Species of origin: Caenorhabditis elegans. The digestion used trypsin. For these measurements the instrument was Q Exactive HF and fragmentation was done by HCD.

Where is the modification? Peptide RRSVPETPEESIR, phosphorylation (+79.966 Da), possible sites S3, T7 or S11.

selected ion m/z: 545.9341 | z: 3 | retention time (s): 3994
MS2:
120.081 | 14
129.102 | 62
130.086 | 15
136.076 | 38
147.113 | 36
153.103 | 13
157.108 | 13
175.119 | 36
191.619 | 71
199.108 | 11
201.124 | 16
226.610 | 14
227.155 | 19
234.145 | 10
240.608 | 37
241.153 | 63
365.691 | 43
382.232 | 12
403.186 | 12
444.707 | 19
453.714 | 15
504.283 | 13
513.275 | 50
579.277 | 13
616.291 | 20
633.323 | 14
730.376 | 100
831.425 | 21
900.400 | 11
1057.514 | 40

With the modification on S3 there is a fit to b3++ at 240.608, y7 at 831.425 and y9 at 1057.514; with it on T7 there is not. S3, not S11, is consistent with y6++ at 365.691, y6 at 730.376 and y9 at 1057.514. The site of modification is S3; the peptide is RRS(+79.97)VPETPEESIR.

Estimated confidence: 99%
What each peak is: 157.108 is b2++, 175.119 is y1, 191.619 is b3-H3PO4++, 199.108 is int(TP), 201.124 is int(SI), 240.608 is b3++, 241.153 is b4-H3PO4++, 365.691 is y6++, 382.232 is b3-H3PO4, 403.186 is b6++, 444.707 is b7-H2O++, 453.714 is b7++, 504.283 is y4, 513.275 is prec-H3PO4+++, 579.277 is b4, 616.291 is y5-NH3, 633.323 is y5, 730.376 is y6, 831.425 is y7, 1057.514 is y9